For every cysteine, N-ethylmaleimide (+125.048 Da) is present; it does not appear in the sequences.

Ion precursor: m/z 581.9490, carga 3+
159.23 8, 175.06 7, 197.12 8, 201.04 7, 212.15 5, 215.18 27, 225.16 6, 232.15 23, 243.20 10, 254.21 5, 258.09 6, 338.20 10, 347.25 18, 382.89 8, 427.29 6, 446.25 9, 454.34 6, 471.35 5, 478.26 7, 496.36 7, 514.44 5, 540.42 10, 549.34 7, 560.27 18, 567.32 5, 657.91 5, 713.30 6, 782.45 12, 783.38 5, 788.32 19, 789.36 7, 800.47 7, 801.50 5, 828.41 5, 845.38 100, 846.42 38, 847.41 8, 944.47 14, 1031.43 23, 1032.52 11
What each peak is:
y1 175.06
y2 232.15
y3 347.25
y4 446.25
y5 560.27
y6 788.32
y7 845.38
y8 944.47
y9 1031.43
b2 243.20
b5 514.44
b7 713.30
b8 800.47
y7-NH3 828.41
b2-H2O 225.16
b3-H2O 338.20
b5-H2O 496.36
b6-H2O 567.32
b8-H2O 782.45
a2 215.18
y6 isotope 789.36
y7 isotope 846.42
y9 isotope 1032.52
Sequences that fit:
1. EILGTAQSVGCNVDGR: almost certain, 99%
Modified residues: only the fixed ones
Elemental formula: C71H118N22O27S
Mass error: -0.3 ppm
Backbone bonds with an ion: 11 of 15
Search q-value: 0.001
Precursor neutral mass: 1742.825 Da

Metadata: The study covers Homo sapiens and Mus musculus. Sample details: extract: in-gel tryptic digest. The protease here was trypsin. These are HCD spectra acquired on Orbitrap Fusion Lumos. MS2 resolution: low (0.5 m/z tolerance).